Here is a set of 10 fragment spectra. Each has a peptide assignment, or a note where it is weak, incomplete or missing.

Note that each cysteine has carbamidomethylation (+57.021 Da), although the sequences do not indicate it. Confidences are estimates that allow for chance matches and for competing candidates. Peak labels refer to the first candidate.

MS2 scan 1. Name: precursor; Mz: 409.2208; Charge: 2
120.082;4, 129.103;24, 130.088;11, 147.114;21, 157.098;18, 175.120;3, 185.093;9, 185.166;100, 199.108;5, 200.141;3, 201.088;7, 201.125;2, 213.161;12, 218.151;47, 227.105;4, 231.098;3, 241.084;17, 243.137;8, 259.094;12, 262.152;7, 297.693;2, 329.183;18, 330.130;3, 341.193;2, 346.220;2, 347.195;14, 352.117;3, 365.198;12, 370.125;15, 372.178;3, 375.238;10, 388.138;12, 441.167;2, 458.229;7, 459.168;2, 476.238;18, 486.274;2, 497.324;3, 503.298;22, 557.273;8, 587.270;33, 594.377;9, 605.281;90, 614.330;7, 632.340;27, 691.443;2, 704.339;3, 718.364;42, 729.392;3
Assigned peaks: 129.103 -> y1-H2O+, 130.088 -> y1-NH3+, 147.114 -> y1+, 185.166 -> a2+, 200.141 -> y2-H2O+, 201.088 -> int EA, 201.125 -> y2-NH3+, 213.161 -> b2+, 218.151 -> y2+, 231.098 -> int EE-CO, 241.084 -> int EE-H2O, 243.137 -> int IE, 259.094 -> int EE, 329.183 -> y3-H2O+, 330.130 -> int EEA, 347.195 -> y3+, 370.125 -> int EEE-H2O, 372.178 -> int IEE, 388.138 -> int EEE, 458.229 -> y4-H2O+, 476.238 -> y4+, 587.270 -> y5-H2O+, 605.281 -> y5+, 718.364 -> y6+
Rank 1: VIEEEAK
P(correct): 99%
Competing matches: none in contention
Elemental formula: C35H60N8O14
Share of listed intensity explained: 75%
Observed mass: 816.427 Da
Residues the ladder does not order: none

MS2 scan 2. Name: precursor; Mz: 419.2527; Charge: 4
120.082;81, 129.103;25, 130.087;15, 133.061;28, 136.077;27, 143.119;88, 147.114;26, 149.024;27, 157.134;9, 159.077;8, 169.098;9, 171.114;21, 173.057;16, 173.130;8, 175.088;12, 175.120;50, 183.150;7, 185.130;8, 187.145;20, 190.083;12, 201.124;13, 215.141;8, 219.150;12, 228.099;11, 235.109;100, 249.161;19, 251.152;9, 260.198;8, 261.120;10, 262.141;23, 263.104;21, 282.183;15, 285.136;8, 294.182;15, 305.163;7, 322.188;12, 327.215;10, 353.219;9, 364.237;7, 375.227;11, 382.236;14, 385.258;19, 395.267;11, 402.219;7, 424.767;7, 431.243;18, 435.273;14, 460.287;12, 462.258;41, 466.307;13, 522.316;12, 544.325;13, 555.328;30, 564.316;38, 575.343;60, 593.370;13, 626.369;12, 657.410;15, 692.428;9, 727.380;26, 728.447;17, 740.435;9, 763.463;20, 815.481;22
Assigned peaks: 175.120 -> y1+, 327.215 -> b3+, 382.236 -> y7++, 385.258 -> y3+, 522.316 -> y4+, 555.328 -> b5+, 626.369 -> b6+, 692.428 -> y6+, 763.463 -> y7+
Rank 1: RAVLDAATIAGLHPLR
P(correct): 90%
Competing matches: none in contention
Elemental formula: C74H128N24O20
Share of listed intensity explained: 14%
Observed mass: 1672.982 Da
Residues the ladder does not order: R1-V3, L4-D5, A7-I9, G11-L12, P14-L15

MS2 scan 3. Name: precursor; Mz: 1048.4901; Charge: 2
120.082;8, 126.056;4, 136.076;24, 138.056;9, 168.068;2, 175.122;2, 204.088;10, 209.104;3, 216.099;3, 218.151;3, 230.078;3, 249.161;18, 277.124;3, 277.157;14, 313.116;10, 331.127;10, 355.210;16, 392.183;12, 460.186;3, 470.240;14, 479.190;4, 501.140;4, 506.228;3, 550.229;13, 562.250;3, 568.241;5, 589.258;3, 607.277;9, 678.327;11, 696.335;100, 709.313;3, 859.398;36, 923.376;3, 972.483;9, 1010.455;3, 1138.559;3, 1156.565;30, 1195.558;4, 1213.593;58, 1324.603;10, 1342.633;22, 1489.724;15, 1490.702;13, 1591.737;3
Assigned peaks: 120.082 -> imm(F), 136.076 -> imm(Y), 209.104 -> int HA, 216.099 -> int NT, 218.151 -> y2+, 230.078 -> int DN, 249.161 -> a2+, 277.157 -> b2+, 313.116 -> int DNT-H2O, 331.127 -> int DNT, 355.210 -> y3+, 392.183 -> b3+, 470.240 -> y4+, 479.190 -> int PEDH, 506.228 -> b4+, 550.229 -> int PEDHA, 589.258 -> b5-H2O+, 607.277 -> b5+, 678.327 -> y6-H2O+, 696.335 -> y6+, 859.398 -> y7+, 923.376 -> b8-NH3+, 972.483 -> y8+, 1138.559 -> y10-H2O+, 1156.565 -> y10+, 1213.593 -> y11+, 1342.633 -> y12+
Rank 1: YLDNTFEGPSLYPEDHAK
P(correct): 99%
Competing matches: none in contention
Elemental formula: C95H134N22O32
Share of listed intensity explained: 82%
Observed mass: 2094.966 Da
Residues the ladder does not order: Y1-L2, P9-S10, P13-E14, A17-K18

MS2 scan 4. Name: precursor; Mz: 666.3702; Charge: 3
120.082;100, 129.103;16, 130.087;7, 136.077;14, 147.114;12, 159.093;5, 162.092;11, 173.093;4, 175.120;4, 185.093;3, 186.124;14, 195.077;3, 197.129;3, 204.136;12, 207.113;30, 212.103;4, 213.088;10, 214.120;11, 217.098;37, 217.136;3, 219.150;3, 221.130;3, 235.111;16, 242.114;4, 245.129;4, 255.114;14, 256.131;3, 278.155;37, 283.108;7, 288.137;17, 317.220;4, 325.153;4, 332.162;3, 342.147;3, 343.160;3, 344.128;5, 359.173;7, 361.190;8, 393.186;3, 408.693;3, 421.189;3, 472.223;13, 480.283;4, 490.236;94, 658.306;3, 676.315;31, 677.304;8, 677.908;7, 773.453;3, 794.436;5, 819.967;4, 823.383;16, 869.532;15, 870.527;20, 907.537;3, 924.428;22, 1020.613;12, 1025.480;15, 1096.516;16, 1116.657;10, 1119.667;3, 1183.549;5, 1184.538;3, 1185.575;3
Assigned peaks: 120.082 -> imm(F), 129.103 -> y1-H2O+, 130.087 -> y1-NH3+, 136.077 -> imm(Y), 147.114 -> y1+, 186.124 -> y2-H2O+, 195.077 -> b2-NH3+, 204.136 -> y2+, 212.103 -> b2+, 317.220 -> y3+, 342.147 -> b3-NH3+, 359.173 -> b3+, 480.283 -> y4+, 794.436 -> y7+, 819.967 -> y15++, 907.537 -> y8+, 1020.613 -> y9+, 1119.667 -> y10+
Rank 1: NPFVGEPHVLLSQVYLGK
P(correct): 99%
Competing matches: none in contention
Elemental formula: C94H145N23O25
Share of listed intensity explained: 29%
Observed mass: 1996.089 Da
Residues the ladder does not order: N1-P2, V4-H8, S12-V14

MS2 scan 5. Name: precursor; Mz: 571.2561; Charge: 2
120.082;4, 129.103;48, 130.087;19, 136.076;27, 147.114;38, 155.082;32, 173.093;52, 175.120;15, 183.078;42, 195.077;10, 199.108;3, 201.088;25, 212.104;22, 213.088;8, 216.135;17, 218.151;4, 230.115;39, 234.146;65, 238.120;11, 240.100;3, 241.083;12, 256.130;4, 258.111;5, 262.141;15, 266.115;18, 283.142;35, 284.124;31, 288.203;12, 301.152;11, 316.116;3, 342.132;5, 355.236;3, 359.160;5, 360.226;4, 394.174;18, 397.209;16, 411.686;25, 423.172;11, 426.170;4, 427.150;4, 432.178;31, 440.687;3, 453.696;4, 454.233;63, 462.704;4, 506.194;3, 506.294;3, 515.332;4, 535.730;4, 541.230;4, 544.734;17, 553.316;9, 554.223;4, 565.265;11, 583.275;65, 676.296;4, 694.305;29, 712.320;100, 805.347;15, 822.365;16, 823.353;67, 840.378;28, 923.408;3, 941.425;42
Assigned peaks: 129.103 -> y1-H2O+, 130.087 -> y1-NH3+, 136.076 -> imm(Y), 147.114 -> y1+, 173.093 -> a2+, 183.078 -> b2-H2O+, 201.088 -> b2+, 212.104 -> int TQ-H2O, 216.135 -> y2-H2O+, 230.115 -> int TQ, 234.146 -> y2+, 240.100 -> int QE-H2O, 258.111 -> int QE, 283.142 -> int ATQ-H2O, 284.124 -> b3-H2O+, 301.152 -> int ATQ, 316.116 -> int EEG, 359.160 -> int TQE, 397.209 -> y3+, 411.686 -> y7-H2O++, 454.233 -> y4+, 462.704 -> y8-NH3++, 541.230 -> b5-H2O+, 565.265 -> y5-H2O+, 583.275 -> y5+, 694.305 -> y6-H2O+, 712.320 -> y6+, 822.365 -> y7-H2O+, 823.353 -> y7-NH3+, 840.378 -> y7+, 923.408 -> y8-H2O+, 941.425 -> y8+
Rank 1: EATQEEGYSK
P(correct): 99%
Competing matches: none in contention
Elemental formula: C47H72N12O21
Share of listed intensity explained: 76%
Observed mass: 1140.498 Da
Residues the ladder does not order: E1-A2

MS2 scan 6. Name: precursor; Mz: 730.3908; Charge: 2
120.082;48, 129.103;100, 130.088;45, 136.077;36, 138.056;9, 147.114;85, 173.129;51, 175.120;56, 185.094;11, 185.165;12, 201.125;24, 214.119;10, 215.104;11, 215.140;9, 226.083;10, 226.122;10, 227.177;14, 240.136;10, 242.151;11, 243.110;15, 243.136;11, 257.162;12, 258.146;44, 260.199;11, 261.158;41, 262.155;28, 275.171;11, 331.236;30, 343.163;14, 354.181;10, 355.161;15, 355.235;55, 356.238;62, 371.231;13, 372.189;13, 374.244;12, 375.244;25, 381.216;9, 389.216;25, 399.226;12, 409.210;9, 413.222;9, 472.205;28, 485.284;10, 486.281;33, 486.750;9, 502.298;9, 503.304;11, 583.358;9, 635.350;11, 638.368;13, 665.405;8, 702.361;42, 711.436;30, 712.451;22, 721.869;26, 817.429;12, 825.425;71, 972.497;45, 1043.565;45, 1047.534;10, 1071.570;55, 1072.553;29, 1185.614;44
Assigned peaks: 120.082 -> imm(F), 129.103 -> y1-H2O+, 130.088 -> y1-NH3+, 147.114 -> y1+, 257.162 -> y2-H2O+, 258.146 -> y2-NH3+, 275.171 -> y2+, 372.189 -> y3-NH3+, 389.216 -> y3+, 413.222 -> b4+, 486.750 -> b9++, 635.350 -> y5+, 721.869 -> p-NH3++, 825.425 -> b8+, 972.497 -> b9+, 1043.565 -> a10+, 1047.534 -> y9+, 1071.570 -> b10+, 1185.614 -> b11+
Rank 1: AQGRPISDFVNQK
P(correct): 99%
Competing matches: none in contention
Elemental formula: C63H102N20O20
Share of listed intensity explained: 44%
Observed mass: 1458.767 Da
Residues the ladder does not order: A1-R4, P5-D8

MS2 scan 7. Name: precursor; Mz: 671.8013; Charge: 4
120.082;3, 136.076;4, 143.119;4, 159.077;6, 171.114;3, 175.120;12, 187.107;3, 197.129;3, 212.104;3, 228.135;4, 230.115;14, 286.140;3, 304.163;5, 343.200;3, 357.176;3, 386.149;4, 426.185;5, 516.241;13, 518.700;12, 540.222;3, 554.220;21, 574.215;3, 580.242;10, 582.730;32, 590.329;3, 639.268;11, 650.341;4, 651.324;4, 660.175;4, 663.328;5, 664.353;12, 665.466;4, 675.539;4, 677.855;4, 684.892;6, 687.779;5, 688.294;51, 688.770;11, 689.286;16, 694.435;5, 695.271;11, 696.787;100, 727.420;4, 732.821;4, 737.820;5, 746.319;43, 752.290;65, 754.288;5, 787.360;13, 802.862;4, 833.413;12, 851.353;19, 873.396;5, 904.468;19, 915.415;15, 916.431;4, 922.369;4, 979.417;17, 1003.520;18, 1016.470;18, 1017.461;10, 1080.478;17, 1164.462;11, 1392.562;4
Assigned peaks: 143.119 -> int GI-CO, 159.077 -> int TG, 171.114 -> int GI, 175.120 -> y1+, 212.104 -> int TGA-H2O, 228.135 -> int GAV, 230.115 -> int TGA, 286.140 -> int GID, 304.163 -> y2+, 343.200 -> int ITGA, 357.176 -> int AGID, 426.185 -> y7++, 516.241 -> y4-CH4SO+, 518.700 -> b9++, 554.220 -> b10++, 574.215 -> b11-NH3++, 580.242 -> y4+, 582.730 -> b11++, 639.268 -> b12++, 687.779 -> b13-H2O++, 688.294 -> y6-CH4SO+, 695.271 -> y5+, 696.787 -> b13++, 746.319 -> b14++, 752.290 -> y6+, 787.360 -> y7-CH4SO+, 802.862 -> b15++, 851.353 -> y7+, 915.415 -> y9-CH4SO+, 979.417 -> y9+, 1016.470 -> y10-CH4SO+, 1080.478 -> y10+, 1164.462 -> b11+, 1392.562 -> b13+
Rank 1: AEHHTEGCNAGIDVITGAVGDM[+15.9949]EER
P(correct): 99%
Competing matches: none in contention
Elemental formula: C107H170N34O43S2
Share of listed intensity explained: 75%
Organism: Arabidopsis thaliana
Observed mass: 2683.176 Da
Residues the ladder does not order: A1-N9, G17-A18, M22-E23

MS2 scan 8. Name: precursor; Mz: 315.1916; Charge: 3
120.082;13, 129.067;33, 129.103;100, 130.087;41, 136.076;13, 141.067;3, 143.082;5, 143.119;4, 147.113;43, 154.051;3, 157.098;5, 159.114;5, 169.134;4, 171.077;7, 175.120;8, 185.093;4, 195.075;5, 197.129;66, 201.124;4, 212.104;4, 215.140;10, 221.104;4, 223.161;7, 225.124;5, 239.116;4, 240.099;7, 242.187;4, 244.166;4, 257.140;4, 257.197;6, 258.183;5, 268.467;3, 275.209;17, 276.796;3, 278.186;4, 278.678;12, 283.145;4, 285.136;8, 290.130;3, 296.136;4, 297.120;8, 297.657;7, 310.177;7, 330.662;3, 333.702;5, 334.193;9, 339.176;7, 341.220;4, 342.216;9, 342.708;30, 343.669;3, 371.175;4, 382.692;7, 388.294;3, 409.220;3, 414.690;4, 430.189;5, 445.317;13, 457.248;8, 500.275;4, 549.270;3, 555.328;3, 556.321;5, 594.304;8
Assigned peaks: 129.103 -> y1-H2O+, 130.087 -> y1-NH3+, 147.113 -> y1+, 215.140 -> a2+, 223.161 -> y4++, 225.124 -> b2-H2O+, 257.197 -> y2-H2O+, 258.183 -> y2-NH3+, 275.209 -> y2+, 278.678 -> y5-NH3++, 342.708 -> y6-NH3++, 388.294 -> y3+, 445.317 -> y4+
Rank 1: EIQQGLKK
P(correct): 65%
Competing matches: none in contention
Observed mass: 942.553 Da

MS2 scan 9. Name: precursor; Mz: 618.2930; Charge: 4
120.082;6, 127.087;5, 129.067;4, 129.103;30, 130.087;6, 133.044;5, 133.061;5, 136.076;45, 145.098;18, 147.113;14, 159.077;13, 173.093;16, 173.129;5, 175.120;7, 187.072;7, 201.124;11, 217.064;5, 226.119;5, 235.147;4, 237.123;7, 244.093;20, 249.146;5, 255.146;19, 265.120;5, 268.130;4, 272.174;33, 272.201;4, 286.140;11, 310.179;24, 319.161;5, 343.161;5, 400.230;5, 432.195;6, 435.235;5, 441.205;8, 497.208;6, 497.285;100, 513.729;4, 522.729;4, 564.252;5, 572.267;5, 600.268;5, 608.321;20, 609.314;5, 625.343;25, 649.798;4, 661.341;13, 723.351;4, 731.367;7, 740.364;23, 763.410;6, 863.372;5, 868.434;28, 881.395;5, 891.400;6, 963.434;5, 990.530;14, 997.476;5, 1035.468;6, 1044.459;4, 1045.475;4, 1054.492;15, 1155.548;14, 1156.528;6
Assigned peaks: 129.067 -> int AG, 133.044 -> imm(C(cam)), 136.076 -> imm(Y), 145.098 -> a2+, 159.077 -> int TG, 173.093 -> b2+, 173.129 -> int VT-CO, 175.120 -> y1+, 187.072 -> int GE, 201.124 -> int VT, 226.119 -> int QP, 237.123 -> int TY-CO, 244.093 -> int DQ, 249.146 -> y4++, 255.146 -> y2-NH3+, 265.120 -> int TY, 272.174 -> y2+, 400.230 -> y3+, 497.285 -> y4+, 608.321 -> y5-NH3+, 625.343 -> y5+, 723.351 -> y6-NH3+, 740.364 -> y6+, 868.434 -> y8+, 997.476 -> y9+, 1035.468 -> b11-H2O+, 1054.492 -> y10+, 1155.548 -> y11+
Rank 1: ATPGHTAGCVTYVTGEGADQPQPR
P(correct): 90%
Competing matches: none in contention
Elemental formula: C103H160N32O37S
Share of listed intensity explained: 64%
Observed mass: 2469.143 Da
Residues the ladder does not order: A1-T2, P3-V13, G17-A18

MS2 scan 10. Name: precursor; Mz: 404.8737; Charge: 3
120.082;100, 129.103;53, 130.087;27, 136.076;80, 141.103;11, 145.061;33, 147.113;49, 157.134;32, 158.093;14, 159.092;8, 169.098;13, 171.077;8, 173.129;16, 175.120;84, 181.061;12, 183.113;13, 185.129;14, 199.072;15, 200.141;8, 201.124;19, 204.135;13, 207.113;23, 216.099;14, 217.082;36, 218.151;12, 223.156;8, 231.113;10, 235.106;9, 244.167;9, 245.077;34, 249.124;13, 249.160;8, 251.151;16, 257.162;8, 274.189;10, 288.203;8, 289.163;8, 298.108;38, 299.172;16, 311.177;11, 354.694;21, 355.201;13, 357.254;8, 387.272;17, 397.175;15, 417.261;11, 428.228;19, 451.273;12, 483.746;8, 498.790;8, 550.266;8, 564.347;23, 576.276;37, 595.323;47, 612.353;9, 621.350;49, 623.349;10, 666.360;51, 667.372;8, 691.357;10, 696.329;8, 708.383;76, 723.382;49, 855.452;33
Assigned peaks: 120.082 -> imm(F), 158.093 -> y1-NH3+, 175.120 -> y1+, 201.124 -> a2+, 311.177 -> y5++, 354.694 -> y6++, 417.261 -> y3+, 428.228 -> y7++, 483.746 -> y8-H2O++, 550.266 -> y9++, 621.350 -> y5+, 691.357 -> y6-NH3+, 708.383 -> y6+, 855.452 -> y7+
Rank 1: IDEFSGFNKR
P(correct): 99%
Competing matches: none in contention
Elemental formula: C54H81N15O17
Share of listed intensity explained: 32%
Observed mass: 1211.599 Da
Residues the ladder does not order: D2-E3, G6-F7, N8-K9

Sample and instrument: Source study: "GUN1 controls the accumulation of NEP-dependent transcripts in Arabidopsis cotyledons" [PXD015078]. The sample is from Arabidopsis thaliana. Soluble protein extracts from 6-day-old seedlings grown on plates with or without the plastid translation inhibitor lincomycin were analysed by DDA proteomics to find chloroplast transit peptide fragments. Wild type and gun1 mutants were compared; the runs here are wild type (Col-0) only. Enzyme used for proteolysis: trypsin. Analysis was carried out on Q Exactive.